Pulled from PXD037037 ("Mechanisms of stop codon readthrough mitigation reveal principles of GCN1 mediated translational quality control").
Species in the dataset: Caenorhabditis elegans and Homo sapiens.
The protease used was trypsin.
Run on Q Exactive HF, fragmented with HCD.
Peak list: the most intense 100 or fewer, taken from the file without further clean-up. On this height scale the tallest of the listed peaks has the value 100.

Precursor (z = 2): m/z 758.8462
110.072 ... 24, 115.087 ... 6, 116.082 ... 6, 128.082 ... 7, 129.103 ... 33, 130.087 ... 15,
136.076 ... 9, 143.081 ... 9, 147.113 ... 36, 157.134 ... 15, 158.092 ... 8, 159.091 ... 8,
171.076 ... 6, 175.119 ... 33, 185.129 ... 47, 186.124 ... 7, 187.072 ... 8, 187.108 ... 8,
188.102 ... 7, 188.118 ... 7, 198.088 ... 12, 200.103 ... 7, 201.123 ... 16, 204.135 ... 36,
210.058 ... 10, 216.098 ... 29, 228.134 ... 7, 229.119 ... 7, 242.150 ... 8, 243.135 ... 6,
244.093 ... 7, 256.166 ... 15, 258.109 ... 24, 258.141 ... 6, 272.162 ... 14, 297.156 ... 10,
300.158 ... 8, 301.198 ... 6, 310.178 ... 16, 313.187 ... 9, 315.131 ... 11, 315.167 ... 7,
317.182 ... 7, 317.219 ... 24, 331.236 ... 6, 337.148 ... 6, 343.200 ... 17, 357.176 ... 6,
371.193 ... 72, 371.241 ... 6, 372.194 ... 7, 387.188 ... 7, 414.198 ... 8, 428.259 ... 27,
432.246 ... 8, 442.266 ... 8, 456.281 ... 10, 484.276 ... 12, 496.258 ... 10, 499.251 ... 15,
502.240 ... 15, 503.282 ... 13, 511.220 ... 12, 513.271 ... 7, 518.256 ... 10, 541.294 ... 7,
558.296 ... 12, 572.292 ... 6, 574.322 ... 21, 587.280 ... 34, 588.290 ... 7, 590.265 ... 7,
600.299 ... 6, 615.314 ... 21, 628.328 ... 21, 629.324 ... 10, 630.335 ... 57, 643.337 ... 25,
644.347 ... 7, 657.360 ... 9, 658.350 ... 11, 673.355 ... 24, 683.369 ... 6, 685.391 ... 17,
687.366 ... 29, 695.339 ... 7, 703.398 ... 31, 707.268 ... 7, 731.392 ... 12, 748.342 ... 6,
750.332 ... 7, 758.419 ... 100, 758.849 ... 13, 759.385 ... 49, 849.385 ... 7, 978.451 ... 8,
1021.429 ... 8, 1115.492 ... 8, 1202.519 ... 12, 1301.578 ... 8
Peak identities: 147.113 -> y1 +K | 310.178 -> y2 +Y | 496.258 -> y3 +W | 748.342 -> y5 +HD | 849.385 -> y6 +T | 978.451 -> y7 +E | 1115.492 -> y8 +H | 1202.519 -> y9 +S | 1301.578 -> y10 +V | 216.098 -> b2 +NT | 315.167 -> b3 +V | 1021.429 -> b9 | 511.220 -> b9^2+ | 129.103 -> y1-H2O | 130.087 -> y1-NH3 | 198.088 -> b2-H2O | 297.156 -> b3-H2O | 188.102 -> a2 | 750.332 -> prec-NH3^2+ | 758.849 -> prec^2+ | 110.072 -> Imm-H | 136.076 -> Imm-Y | 159.091 -> Imm-W
Likeliest peptide: NTVSHETHDWYK (prob. 99%)
PTMs: none
Precursor error: +2.4 ppm
Intensity explained: 20%
Bond coverage: 9 of 11
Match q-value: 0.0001
Protein: Exocyst complex component 3 (sec-6, Q19262)
Protein's organism: Caenorhabditis elegans
Measured neutral mass: 1515.678 Da